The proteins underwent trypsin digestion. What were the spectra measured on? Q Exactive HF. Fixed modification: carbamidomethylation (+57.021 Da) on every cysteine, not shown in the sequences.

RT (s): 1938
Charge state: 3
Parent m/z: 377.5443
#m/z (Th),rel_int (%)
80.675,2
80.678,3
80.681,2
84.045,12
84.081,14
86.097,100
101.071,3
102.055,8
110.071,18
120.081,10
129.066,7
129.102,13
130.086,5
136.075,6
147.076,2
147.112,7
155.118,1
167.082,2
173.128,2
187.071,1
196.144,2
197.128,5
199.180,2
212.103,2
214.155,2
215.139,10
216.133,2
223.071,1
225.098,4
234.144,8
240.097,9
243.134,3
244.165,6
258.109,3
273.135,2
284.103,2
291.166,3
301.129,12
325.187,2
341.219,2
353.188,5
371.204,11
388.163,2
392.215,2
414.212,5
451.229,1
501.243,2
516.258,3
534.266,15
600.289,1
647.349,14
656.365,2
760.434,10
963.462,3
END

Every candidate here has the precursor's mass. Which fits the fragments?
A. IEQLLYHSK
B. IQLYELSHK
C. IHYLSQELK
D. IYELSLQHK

Final answer: A, IEQLLYHSK. Count the b and y ions that match: 6 for A, 4 for B, 2 for C and 1 for D.

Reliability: 99%
Matched peaks: 86.10 is imm(L/I) | 110.07 is imm(H) | 534.27 is y4 | 84.08 is imm(K-NH3) | 647.35 is y5 | 129.10 is y1-H2O | 301.13 is internal-YH | 84.05 is imm(E-H2O) | 371.20 is y3 | 215.14 is a2 | 240.10 is internal-EQ-H2O | 102.06 is imm(E) | 234.14 is y2 | 147.11 is y1 | 136.08 is imm(Y) | 414.21 is internal-LYH | 130.09 is y1-NH3 | 225.10 is internal-HS | 101.07 is imm(Q) | 516.26 is y4-H2O | 258.11 is internal-EQ | 243.13 is b2 | 388.16 is internal-YHS | 501.24 is internal-LYHS | 273.14 is internal-YH-CO | 216.13 is y2-H2O